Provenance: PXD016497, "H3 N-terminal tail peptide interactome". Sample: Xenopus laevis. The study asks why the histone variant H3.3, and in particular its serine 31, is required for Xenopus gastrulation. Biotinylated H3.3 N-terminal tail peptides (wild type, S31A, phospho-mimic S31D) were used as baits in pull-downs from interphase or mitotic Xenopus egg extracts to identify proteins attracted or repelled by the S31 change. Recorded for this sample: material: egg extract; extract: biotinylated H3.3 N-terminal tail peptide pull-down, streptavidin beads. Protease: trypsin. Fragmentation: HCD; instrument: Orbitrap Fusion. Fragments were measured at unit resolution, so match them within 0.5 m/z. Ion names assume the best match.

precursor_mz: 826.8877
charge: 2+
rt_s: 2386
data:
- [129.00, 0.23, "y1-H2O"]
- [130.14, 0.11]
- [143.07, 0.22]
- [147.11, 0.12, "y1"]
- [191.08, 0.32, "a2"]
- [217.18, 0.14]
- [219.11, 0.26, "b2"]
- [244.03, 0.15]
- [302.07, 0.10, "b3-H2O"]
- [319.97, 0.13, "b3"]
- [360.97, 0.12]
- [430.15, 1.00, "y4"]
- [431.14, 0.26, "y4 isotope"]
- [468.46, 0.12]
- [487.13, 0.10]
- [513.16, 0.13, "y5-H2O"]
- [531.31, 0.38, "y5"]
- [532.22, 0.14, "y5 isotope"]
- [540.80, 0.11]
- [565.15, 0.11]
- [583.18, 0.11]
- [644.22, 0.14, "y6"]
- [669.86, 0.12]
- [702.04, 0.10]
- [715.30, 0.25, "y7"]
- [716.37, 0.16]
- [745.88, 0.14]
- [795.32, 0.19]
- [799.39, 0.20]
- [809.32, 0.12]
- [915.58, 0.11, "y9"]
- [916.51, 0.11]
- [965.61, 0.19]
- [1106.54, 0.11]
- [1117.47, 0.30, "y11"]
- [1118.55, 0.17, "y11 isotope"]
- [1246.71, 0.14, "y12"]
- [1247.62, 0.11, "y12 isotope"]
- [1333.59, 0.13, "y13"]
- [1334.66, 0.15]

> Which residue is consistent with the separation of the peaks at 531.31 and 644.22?
The spacing comes out at 112.91. That corresponds to leucine or isoleucine (L/I), residue mass 113.08.

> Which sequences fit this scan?
SMTSESDSLALTPGEK
Confidence: 0.99

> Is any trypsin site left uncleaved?
No, none.

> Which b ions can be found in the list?
b2 and b3.

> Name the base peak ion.
The identity of the m/z 430.15 peak is y4: the last 4 residues (PGEK), charge 1+.